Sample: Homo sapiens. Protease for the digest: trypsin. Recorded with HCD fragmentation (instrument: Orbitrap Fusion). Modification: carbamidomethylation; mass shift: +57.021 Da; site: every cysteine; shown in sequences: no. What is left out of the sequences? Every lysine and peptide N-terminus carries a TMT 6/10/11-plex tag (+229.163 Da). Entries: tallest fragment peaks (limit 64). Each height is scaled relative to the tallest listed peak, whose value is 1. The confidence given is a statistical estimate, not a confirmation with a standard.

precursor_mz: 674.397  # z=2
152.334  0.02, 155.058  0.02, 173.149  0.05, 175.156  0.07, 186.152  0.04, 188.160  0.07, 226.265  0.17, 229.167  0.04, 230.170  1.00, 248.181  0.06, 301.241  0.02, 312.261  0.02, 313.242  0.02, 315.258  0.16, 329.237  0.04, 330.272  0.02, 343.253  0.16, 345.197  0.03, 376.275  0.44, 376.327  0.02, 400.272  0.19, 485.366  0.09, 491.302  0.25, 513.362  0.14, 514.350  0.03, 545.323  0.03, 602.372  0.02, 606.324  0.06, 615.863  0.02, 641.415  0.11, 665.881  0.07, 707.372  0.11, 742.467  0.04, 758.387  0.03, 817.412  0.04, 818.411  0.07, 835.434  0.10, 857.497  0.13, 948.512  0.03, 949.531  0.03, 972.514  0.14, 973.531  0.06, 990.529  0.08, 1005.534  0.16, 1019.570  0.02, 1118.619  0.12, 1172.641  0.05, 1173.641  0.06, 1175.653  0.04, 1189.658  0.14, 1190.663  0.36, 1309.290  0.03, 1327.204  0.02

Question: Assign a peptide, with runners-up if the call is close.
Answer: LGIQTDDK - 0.99

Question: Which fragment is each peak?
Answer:
230.170 cleaved tag
376.275 y1
491.302 y2
400.272 b2
315.258 a1
343.253 b1
1005.534 y7
513.362 b3
972.514 b7
857.497 b6
641.415 b4
707.372 y4
835.434 y5
485.366 a3
665.881 parent-NH3^2
818.411 y5-NH3
606.324 y3
742.467 b5
817.412 y5-H2O
948.512 y6

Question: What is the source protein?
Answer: Glutathione reductase, mitochondrial (GSR, P00390), residues 347 to 354.

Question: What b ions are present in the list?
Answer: b1, b2, b3, b4, b5, b6 and b7.

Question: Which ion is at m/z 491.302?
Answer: The signal at m/z 491.302 corresponds to y2, namely the last 2 residues (DK), charge 1+.

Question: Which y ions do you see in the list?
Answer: y1, y2, y3, y4, y5, y6 and y7.